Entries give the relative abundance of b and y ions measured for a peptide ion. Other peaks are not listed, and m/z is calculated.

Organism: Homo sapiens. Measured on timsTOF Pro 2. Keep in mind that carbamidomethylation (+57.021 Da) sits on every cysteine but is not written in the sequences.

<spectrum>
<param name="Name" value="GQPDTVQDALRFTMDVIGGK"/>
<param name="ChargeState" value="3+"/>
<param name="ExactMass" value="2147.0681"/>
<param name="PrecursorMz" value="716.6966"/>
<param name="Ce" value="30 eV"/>
<ions>
<peak mz="398.1670" intensity="61" assignment="b4"/>
<peak mz="588.3351" intensity="42" assignment="y6"/>
<peak mz="711.8741" intensity="74" assignment="y13++"/>
<peak mz="825.4376" intensity="97" assignment="y15++"/>
<peak mz="875.9614" intensity="55" assignment="y16++"/>
<peak mz="933.4749" intensity="38" assignment="y17++"/>
<peak mz="982.0013" intensity="100" assignment="y18++"/>
</ions>
</spectrum>

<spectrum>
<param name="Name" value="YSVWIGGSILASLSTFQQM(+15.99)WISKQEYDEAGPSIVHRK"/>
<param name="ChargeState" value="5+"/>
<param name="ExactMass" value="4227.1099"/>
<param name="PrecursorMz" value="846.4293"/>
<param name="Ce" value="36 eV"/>
<ions>
<peak mz="350.1711" intensity="48" assignment="b3"/>
<peak mz="440.2728" intensity="24" assignment="y3"/>
<peak mz="536.2504" intensity="65" assignment="b4"/>
<peak mz="649.3344" intensity="32" assignment="b5"/>
<peak mz="706.3559" intensity="46" assignment="b6"/>
<peak mz="763.3774" intensity="54" assignment="b7"/>
<peak mz="850.4094" intensity="100" assignment="b8"/>
<peak mz="878.9525" intensity="21" assignment="y15++"/>
<peak mz="963.4935" intensity="10" assignment="b9"/>
<peak mz="979.0105" intensity="45" assignment="y17++"/>
<peak mz="1076.5775" intensity="34" assignment="b10"/>
<peak mz="1147.6146" intensity="25" assignment="b11"/>
<peak mz="1234.6466" intensity="47" assignment="b12"/>
</ions>
</spectrum>

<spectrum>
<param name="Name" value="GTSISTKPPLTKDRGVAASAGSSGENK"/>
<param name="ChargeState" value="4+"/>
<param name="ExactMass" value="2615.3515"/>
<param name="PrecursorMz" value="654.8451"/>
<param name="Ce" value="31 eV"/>
<ions>
<peak mz="339.6563" intensity="71" assignment="y7++"/>
<peak mz="375.1748" intensity="100" assignment="y8++"/>
<peak mz="446.2245" intensity="45" assignment="b5"/>
<peak mz="534.2518" intensity="47" assignment="y5"/>
<peak mz="621.2839" intensity="30" assignment="y6"/>
<peak mz="678.3053" intensity="15" assignment="y7"/>
<peak mz="749.3424" intensity="41" assignment="y8"/>
<peak mz="767.3844" intensity="6" assignment="y16++"/>
<peak mz="836.3745" intensity="6" assignment="y9"/>
<peak mz="907.4116" intensity="17" assignment="y10"/>
<peak mz="934.5154" intensity="62" assignment="b19++"/>
<peak mz="978.4487" intensity="30" assignment="y11"/>
<peak mz="982.5568" intensity="50" assignment="b10"/>
</ions>
</spectrum>